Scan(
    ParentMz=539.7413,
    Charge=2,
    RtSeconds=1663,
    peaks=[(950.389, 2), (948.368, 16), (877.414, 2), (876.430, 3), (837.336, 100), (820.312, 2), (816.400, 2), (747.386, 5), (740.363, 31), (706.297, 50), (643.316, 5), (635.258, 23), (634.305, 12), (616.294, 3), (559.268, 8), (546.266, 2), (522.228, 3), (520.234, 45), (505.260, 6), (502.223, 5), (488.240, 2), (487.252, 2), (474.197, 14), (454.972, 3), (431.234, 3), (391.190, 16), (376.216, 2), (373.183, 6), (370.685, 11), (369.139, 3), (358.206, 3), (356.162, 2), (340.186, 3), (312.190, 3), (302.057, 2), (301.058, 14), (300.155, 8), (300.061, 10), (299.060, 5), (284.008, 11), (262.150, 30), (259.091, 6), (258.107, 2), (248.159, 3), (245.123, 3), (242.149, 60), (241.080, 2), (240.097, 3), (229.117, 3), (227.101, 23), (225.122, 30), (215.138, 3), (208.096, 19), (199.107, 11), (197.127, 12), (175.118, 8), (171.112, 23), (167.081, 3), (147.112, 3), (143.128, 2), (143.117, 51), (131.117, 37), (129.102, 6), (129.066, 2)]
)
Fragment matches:
175.12,y1 +R
262.15,y2 +S
391.19,y3 +E
520.23,y4 +E
635.26,y5 +D
706.30,y6 +A
837.34,y7 +M
242.15,b2 +LQ
245.12,y2-17
373.18,y3-18
502.22,y4-18
820.31,y7-17
948.37,y8-17
474.20,y8-18^2
225.12,b2-17
356.16,b3-17
241.08,EE-18 internal
259.09,EE internal
Suggested sequence: LQMADEESR
Estimated confidence: 0.99
Calculated monoisotopic mass: 1077.4761 Da
Intensity explained: 53%
Protein: Prolactin (PRL, P01236)
Organism: Homo sapiens

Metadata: The sample derives from Homo sapiens. Tandem mass spectra were obtained by HCD.